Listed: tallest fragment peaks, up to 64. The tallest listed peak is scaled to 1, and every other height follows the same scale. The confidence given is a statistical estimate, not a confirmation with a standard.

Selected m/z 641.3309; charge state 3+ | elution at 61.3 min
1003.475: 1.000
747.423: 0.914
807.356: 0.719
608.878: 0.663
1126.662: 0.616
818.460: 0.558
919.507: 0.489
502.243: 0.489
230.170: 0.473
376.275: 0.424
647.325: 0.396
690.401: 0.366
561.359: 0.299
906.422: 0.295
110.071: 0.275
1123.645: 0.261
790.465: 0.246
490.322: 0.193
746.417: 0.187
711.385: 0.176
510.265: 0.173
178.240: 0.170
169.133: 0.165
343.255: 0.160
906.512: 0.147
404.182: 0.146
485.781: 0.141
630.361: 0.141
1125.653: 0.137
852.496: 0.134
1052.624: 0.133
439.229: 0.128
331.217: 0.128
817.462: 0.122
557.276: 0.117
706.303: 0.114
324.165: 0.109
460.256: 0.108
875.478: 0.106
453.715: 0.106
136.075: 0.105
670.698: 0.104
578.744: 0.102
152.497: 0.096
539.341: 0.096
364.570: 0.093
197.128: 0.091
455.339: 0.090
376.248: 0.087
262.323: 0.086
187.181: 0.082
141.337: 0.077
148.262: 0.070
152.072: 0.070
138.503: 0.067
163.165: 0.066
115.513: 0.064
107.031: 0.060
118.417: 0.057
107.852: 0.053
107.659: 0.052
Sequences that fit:
#1 (tmt)-LFAEGATPVC(cam)HAYRT (confidence 99%)
Elemental formula: C83[13C]4H133N22[15N]O24S
Theoretical neutral mass: 1920.9719 Da
Precursor mass error: -0.5 ppm
Matched intensity: 59%
Bond coverage: 12 of 14
Source protein: Nicotinate-nucleotide pyrophosphorylase [carboxylating] (QPRT, A0ABI8AAB2)
Location: 290-304
Taxon: Felis catus
Residues whose order the peaks leave open: Y13-T15
Peak labels: 110.071 imm. H; 136.075 imm. Y; 169.133 internal-PV-CO; 197.128 internal-PV; 230.170 whole tag; 324.165 y5^2; 343.255 b1; 404.182 y6^2; 439.229 y3; 453.715 y7^2; 490.322 b2; 502.243 y8^2; 510.265 y4; 561.359 b3; 647.325 y5; 690.401 b4; 747.423 b5; 790.465 a6; 807.356 y6; 818.460 b6; 906.422 y7; 919.507 b7; 1003.475 y8

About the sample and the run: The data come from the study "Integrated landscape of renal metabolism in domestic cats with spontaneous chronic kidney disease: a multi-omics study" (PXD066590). Sampled organism(s): Felis catus. Conditions of this sample: material: kidney medulla. The protease here was trypsin. The spectra were recorded on Orbitrap Fusion Lumos.